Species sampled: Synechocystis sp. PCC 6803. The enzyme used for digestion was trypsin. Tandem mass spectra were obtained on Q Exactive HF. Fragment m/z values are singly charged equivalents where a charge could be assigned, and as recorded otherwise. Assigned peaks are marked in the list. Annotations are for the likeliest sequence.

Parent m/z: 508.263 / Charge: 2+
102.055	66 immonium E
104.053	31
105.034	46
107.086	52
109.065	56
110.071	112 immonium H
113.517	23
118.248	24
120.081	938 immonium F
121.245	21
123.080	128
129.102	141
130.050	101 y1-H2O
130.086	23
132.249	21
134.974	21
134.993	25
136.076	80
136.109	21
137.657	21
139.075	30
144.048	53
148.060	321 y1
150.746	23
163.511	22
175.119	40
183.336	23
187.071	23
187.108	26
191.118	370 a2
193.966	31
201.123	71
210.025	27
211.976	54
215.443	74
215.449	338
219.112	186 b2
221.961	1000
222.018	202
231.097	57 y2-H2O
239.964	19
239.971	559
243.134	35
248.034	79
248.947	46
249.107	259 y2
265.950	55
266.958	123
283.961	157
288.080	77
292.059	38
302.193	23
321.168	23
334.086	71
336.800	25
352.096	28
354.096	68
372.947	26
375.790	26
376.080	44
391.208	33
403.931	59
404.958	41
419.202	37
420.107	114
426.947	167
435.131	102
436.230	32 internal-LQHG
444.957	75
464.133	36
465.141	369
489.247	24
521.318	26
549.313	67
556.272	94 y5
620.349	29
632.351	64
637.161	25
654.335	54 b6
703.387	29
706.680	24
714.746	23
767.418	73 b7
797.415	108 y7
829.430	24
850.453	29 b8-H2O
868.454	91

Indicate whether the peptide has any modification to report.
No, none to report.

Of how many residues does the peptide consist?
Residues: 9.

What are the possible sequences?
FALQHGLTE (99%)

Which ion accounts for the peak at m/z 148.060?
You are looking at y1 at m/z 148.060, which corresponds to the last residue (E), charge 1+.

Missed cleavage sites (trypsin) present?
No site was missed.

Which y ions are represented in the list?
y1, y2, y5 and y7.